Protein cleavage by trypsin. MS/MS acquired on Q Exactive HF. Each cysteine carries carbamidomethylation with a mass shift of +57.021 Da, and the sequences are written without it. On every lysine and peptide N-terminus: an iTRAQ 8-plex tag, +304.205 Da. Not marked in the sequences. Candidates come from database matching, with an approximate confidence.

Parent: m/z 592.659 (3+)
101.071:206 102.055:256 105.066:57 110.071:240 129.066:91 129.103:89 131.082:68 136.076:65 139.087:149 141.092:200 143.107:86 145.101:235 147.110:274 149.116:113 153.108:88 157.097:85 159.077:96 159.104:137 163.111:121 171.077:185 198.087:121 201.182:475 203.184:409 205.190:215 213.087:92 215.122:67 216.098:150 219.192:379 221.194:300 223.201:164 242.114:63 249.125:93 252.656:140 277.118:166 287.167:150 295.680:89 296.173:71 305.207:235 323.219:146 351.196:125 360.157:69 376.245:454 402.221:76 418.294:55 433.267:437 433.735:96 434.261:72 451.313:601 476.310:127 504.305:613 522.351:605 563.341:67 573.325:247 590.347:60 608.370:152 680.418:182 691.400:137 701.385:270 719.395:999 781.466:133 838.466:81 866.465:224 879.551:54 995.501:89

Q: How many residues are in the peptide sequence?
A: Its length is 12 residues.

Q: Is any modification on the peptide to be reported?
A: No modifications to list.

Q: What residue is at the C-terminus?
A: Lysine (K)

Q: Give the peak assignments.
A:
* 451.313 = y1+ +K
* 522.351 = y2+ +A
* 680.418 = y4+ +SA
* 781.466 = y5+ +T
* 376.245 = b1+ +A
* 433.267 = b2+ +G
* 504.305 = b3+ +A
* 719.395 = b5+ +SQ
* 866.465 = b6+ +F
* 995.501 = b7+ +E
* 573.325 = b4-H2O+
* 701.385 = b5-H2O+
* 476.310 = a3+
* 691.400 = a5+
* 838.466 = a6+
* 129.066 = int(GA)
* 131.082 = int(AS-CO)
* 159.077 = int(AS)
* 198.087 = int(SQ-H2O)
* 216.098 = int(SQ)
* 277.118 = int(FE)
* 101.071 = Imm-Q
* 102.055 = Imm-E
* 305.207 = intact tag

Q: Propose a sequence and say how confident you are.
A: AGASQFETSAAK
How sure: almost certain, 99%

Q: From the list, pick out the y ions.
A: y1, y2, y4 and y5.

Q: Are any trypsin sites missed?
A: Missed cleavages: none.

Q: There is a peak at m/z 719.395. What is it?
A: The ion b5+ gives the peak at m/z 719.395; it corresponds to the first 5 residues (AGASQ), charge 1+.